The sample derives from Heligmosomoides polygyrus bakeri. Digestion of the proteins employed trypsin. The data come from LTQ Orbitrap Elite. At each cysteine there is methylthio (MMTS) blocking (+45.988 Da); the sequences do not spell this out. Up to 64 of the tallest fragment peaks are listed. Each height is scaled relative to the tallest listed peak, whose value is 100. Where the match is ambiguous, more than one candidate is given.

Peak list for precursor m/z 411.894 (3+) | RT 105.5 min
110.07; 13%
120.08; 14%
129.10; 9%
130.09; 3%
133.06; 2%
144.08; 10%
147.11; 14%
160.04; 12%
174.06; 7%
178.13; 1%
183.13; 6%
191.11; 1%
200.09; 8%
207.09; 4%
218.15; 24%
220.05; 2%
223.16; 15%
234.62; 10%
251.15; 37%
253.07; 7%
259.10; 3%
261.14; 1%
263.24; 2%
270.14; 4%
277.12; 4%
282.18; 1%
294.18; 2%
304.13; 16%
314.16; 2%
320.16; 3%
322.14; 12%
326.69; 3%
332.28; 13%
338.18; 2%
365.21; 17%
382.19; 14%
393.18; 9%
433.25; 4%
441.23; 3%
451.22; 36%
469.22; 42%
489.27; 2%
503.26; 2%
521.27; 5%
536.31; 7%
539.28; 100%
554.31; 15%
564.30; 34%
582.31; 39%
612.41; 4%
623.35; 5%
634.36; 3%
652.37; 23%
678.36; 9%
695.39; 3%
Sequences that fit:
  HLMSLISSFAK (confidence 99%)
Mods: none
Chemical formula: C56H92N14O15S
Intensity explained: 65%
Bonds covered: 6 of 10
Protein: Carboxylic ester hydrolase (ACE-1, F6LW93)
Taxon: Heligmosomoides polygyrus
Assigned peaks: 110.07 is immonium H, 120.08 is immonium F, 130.09 is y1-NH3+, 218.15 is y2+, 223.16 is a2+, 251.15 is b2+, 261.14 is y5-H2O++, 304.13 is internal SSF-H2O, 322.14 is internal SSF, 326.69 is y6++, 382.19 is b3+, 441.23 is a4+, 469.22 is b4+, 521.27 is y5-H2O+, 539.28 is y5+, 554.31 is a5+, 564.30 is b5-H2O+, 582.31 is b5+, 634.36 is y6-H2O+, 652.37 is y6+, 695.39 is b6+